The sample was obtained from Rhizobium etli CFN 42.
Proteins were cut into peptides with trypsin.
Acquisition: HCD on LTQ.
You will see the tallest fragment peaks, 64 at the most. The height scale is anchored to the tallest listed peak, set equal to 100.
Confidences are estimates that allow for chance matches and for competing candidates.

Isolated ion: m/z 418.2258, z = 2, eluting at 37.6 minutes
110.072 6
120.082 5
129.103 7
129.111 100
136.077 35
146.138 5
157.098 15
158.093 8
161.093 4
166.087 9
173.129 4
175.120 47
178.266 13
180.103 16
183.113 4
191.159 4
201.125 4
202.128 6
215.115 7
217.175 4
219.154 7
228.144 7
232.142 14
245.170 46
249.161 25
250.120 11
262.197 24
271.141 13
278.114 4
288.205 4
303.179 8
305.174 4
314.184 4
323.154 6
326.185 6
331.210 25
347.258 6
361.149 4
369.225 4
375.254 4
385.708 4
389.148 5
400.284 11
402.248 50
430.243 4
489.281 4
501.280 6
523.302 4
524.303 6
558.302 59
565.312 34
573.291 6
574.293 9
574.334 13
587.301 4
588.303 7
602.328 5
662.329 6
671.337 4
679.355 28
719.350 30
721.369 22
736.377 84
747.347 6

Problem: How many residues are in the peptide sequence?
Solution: Residues: 8.

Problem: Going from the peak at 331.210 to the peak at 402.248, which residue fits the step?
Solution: The observed gap, 71.038, agrees with the residue mass of alanine (A), 71.037.

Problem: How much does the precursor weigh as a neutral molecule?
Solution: Neutral mass = 2 × (m/z − 1.00728) = 834.437 Da.

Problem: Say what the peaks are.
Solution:
* 175.120 = y1
* 232.142 = y2
* 331.210 = y3
* 402.248 = y4
* 565.312 = y5
* 679.355 = y6
* 736.377 = y7
* 157.098 = b2
* 271.141 = b3
* 158.093 = y1-NH3
* 215.115 = y2-NH3
* 314.184 = y3-NH3
* 662.329 = y6-NH3
* 719.350 = y7-NH3
* 129.103 = a2
* 250.120 = internal-NY-CO
* 278.114 = internal-NY
* 136.077 = immonium Y

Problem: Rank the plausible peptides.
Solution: VGNYAVGR (0.99)
Probably co-isolated: LYGASPAR, 2+, precursor 417.73. Ions: y4 430.243, y5 501.280, y6 558.302, y7 721.369